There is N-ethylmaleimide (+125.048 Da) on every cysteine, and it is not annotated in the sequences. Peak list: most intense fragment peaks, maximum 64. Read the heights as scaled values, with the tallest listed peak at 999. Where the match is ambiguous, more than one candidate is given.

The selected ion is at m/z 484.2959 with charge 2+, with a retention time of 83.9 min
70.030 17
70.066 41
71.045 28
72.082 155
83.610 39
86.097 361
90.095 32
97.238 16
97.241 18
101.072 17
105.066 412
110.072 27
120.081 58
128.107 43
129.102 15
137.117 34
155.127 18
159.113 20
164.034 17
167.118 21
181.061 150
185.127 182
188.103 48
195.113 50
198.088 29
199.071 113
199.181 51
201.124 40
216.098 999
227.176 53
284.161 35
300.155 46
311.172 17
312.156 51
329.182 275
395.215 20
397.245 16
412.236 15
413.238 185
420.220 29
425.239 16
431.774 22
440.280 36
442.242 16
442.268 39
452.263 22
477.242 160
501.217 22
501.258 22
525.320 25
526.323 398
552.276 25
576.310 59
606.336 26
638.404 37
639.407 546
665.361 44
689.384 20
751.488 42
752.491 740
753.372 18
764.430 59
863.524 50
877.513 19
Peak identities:
86.10 → immonium L/I
101.07 → immonium Q
167.12 → y1-H2O
185.13 → y1
188.10 → a2
198.09 → b2-H2O
199.07 → b2-NH3
199.18 → internal-LL-CO
216.10 → b2
227.18 → internal-LL
300.16 → y2
311.17 → b3-H2O
312.16 → b3-NH3
329.18 → b3
413.24 → y3
425.24 → b4-NH3
431.77 → y7-H2O^2
442.27 → b4
526.32 → y4
639.41 → y5
752.49 → y6
863.52 → y7-NH3
Putative peptide: SQLLILDR(+10.01) (0.99)
Theoretical neutral mass: 966.5737 Da
Bond coverage: 6 of 7
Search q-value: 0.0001
Protein match: Protein ROP (Rop, Q07327)
Residues: 239-246
Protein's organism: Drosophila melanogaster
Neutral mass: 966.577 Da

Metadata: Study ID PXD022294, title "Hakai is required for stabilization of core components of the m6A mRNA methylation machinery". This sample is of Drosophila melanogaster origin. Sample conditions: strain: S2R+; material: cells; silac mix: Hakai knockdown (heavy) vs lacZ control knockdown (light), forward. The digesting enzyme was trypsin. Acquisition details: instrument Q Exactive Plus, fragmentation HCD.